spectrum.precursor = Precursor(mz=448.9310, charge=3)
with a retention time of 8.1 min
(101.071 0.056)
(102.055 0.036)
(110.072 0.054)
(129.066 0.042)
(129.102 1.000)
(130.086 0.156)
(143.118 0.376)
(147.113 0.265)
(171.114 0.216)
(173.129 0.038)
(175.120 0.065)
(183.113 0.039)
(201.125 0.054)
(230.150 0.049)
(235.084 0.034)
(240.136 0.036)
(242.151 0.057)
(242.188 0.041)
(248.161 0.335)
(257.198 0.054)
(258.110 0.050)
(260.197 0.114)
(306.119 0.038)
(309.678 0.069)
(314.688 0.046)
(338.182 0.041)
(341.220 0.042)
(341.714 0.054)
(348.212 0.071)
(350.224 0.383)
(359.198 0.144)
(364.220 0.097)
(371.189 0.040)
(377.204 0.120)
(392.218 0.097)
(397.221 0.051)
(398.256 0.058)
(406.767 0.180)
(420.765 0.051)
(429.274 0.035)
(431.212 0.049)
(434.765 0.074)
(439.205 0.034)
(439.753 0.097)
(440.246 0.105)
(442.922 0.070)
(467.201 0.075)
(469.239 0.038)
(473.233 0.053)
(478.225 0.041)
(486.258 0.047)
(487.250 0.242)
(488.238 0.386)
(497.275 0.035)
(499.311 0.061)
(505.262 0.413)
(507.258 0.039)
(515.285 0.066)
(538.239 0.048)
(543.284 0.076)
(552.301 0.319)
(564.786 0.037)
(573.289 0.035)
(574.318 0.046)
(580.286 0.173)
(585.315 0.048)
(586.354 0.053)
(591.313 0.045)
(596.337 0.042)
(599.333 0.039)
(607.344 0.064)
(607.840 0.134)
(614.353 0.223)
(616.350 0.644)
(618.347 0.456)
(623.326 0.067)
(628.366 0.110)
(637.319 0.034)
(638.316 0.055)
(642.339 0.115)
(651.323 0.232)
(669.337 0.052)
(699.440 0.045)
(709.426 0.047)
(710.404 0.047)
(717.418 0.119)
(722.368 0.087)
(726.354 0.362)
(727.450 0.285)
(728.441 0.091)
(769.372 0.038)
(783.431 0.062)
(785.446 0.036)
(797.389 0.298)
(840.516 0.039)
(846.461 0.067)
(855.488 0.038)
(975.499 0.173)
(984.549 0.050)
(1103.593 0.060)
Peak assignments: 147.113 y1, 248.161 y2, 377.204 y3, 505.262 y4, 618.347 y5, 309.678 y5²⁺, 717.418 y6, 846.461 y7, 975.499 y8, 1103.593 y9, 552.301 y9²⁺, 616.350 y10²⁺, 242.188 b2, 628.366 b5, 314.688 b5²⁺, 364.220 b6²⁺, 840.516 b7, 420.765 b7²⁺, 129.102 y1-H2O, 130.086 y1-NH3, 230.150 y2-H2O, 359.198 y3-H2O, 487.250 y4-H2O, 488.238 y4-NH3, 607.344 y10-H2O²⁺, 607.840 y10-NH3²⁺, 709.426 b6-H2O, 710.404 b6-NH3, 442.922 precursor-H2O³⁺, 242.151 int IQ, 257.198 int KK, 258.110 int QE, 341.220 int VIQ, 486.258 int KEEV, 515.285 int KKEE, 101.071 immonium Q, 102.055 immonium E
Best candidate: IKKEEVIQETK
Confidence in the match: 99%
Other candidates: none found
Molecular formula: C59H105N15O20
Error: +3.8 ppm
Matched intensity: 52%
Taxon: Methanococcus maripaludis
Measured neutral mass: 1343.771 Da

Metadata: Species listed for the study: Nitratidesulfovibrio vulgaris str. Hildenborough and Methanococcus maripaludis S2. The sample: treatment: monoculture; material: whole cells; medium: CCMA medium, anaerobic, 37 °C; time: stationary phase. Proteins were cut into peptides with trypsin. Fragmentation was carried out by HCD, with Orbitrap Exploris 480 as the instrument.